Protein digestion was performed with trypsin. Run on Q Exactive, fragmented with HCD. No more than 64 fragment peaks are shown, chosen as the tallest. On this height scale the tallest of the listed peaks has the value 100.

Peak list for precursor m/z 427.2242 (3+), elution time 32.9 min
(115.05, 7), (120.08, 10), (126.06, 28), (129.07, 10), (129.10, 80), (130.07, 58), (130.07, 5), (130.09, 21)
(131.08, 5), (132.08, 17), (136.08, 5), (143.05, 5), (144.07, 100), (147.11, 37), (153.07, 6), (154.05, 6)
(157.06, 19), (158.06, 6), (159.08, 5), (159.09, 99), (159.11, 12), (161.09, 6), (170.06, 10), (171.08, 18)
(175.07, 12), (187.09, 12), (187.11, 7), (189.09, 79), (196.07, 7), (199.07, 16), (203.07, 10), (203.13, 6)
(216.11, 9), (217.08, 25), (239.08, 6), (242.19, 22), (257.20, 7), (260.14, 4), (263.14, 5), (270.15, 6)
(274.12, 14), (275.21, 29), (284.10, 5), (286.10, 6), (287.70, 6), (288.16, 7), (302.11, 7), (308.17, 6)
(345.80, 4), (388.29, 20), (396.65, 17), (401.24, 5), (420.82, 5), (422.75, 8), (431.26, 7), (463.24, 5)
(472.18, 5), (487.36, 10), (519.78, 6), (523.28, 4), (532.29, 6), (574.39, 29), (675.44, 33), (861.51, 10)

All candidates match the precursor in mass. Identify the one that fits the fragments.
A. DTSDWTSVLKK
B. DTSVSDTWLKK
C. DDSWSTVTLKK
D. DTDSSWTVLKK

Option A, DTSDWTSVLKK. The matched b and y ions number 11 for A, 5 for B, 3 for C and 8 for D.

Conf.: confident
Peak identities: y1-H2O (129.10), y1-NH3 (130.09), y1 (147.11), immonium W (159.09), int(SV-CO) (159.11), int(SD-CO) (175.07), int(SV) (187.11), a2 (189.09), b2-H2O (199.07), int(SD) (203.07), b2 (217.08), int(LK) (242.19), y2-H2O (257.20), int(TSV-H2O) (270.15), int(DW-CO) (274.12), y2 (275.21), b3-H2O (286.10), y5^2 (287.70), int(TSV) (288.16), int(DW) (302.11), y3 (388.29), int(TSVL) (401.24), y7-NH3^2 (422.75), y7^2 (431.26), y4 (487.36), y9-H2O^2 (523.28), y9^2 (532.29), y5 (574.39), y6 (675.44), y7 (861.51)